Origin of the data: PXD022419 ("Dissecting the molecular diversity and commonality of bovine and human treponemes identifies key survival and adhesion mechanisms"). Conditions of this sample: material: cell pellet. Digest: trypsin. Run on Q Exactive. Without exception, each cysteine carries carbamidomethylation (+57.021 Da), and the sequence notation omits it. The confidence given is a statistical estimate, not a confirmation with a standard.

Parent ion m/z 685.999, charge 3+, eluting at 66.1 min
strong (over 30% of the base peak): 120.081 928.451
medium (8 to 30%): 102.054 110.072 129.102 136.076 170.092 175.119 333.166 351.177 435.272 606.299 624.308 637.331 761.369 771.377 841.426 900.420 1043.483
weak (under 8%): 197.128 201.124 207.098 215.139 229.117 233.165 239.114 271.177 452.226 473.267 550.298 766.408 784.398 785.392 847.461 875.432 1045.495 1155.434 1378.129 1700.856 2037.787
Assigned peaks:
175.119 → y1 +R
435.272 → y3 +FL
550.298 → y4 +D
637.331 → y5 +S
784.398 → y6 +F
841.426 → y7 +G
928.451 → y8 +S
1043.483 → y9 +D
351.177 → b3 +NVH
452.226 → b4 +T
624.308 → b6 +TA
771.377 → b7 +F
900.420 → b8 +E
271.177 → y2-NH3
333.166 → b3-H2O
606.299 → b6-H2O
201.124 → ID-CO internal
229.117 → ID internal
239.114 → HT internal
102.054 → immonium E
110.072 → immonium H
120.081 → immonium F
What it could be:
1. NVHTTAFEIDSGFSDFLR: confident, 99%
Chemical formula: C92H134N24O30
Share of listed intensity explained: 77%
Backbone bonds with an ion: 13 of 17
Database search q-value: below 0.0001
Observed mass: 2054.975 Da